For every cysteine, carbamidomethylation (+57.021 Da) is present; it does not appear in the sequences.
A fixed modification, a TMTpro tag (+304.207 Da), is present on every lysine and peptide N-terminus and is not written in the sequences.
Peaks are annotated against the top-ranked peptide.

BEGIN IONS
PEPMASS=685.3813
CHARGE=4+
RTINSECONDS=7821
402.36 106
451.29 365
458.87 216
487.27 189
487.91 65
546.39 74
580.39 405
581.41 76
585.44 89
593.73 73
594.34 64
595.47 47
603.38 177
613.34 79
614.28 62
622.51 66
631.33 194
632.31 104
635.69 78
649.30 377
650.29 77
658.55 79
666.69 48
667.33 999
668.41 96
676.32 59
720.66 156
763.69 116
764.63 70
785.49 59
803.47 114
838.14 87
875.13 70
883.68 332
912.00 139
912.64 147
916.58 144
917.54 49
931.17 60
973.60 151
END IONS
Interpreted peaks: 451.29 y1 +K | 580.39 y2 +E | 883.68 y12^2+ | 912.00 y13^2+ +G | 546.39 b2 +LQ | 803.47 b4 +EQ | 402.36 b4^2+ | 916.58 b5 +L | 458.87 b5^2+ | 973.60 b6 +G | 487.27 b6^2+ | 585.44 b8^2+ +PV | 838.14 b12^2+ | 931.17 b13^2+ +W | 581.41 y2 M+1 | 917.54 b5 M+1
Match: LQEQLGPVTQEFWANLEK
Estimated probability: 0.90
Alternatives: nothing close
Formula: C113[13C]14H198N26[15N]4O36
Calculated mass: 2737.4936 Da
Intensity explained: 44%
Bond coverage: 9 of 17
Protein match: Apolipoprotein A-I (Apoa1, P04639)
Neutral mass: 2737.496 Da
Order taken from the database: L1-Q2, E3-Q4, P7-V8, T9-F12, A14-L16

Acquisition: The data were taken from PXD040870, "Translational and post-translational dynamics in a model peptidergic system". The sample was obtained from Rattus norvegicus. Sample conditions: strain: Sprague Dawley; material: supraoptic nucleus (neuronal cell bodies); group: treatments mixed within TMT plex: control and 48 h water deprivation; fraction: 12. Protein digestion was performed with trypsin. The instrument in this experiment was Orbitrap Fusion Lumos; ions were fragmented by CID. Fragment tolerance: 0.5 m/z.